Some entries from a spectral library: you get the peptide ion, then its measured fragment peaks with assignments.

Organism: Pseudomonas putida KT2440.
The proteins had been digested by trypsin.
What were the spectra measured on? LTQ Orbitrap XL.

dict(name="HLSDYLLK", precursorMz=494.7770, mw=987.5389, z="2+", mzs=[84.081, 86.097, 110.071, 129.102, 130.086, 147.113, 223.155, 251.150, 260.196, 319.084, 336.110, 366.130, 453.210, 479.217, 616.271, 676.374, 729.354, 738.401, 851.482], intensities=[173, 999, 882, 338, 290, 443, 394, 401, 246, 71, 359, 61, 29, 27, 271, 29, 323, 211, 122], annotation=["Imm-K-17", "Imm-L/I", "Imm-H", "y1-18", "y1-17", "y1", "a2", "b2", "y2", "", "", "internal SDY", "b4", "", "b5", "", "b6", "y6", "y7"])
P(correct): 0.95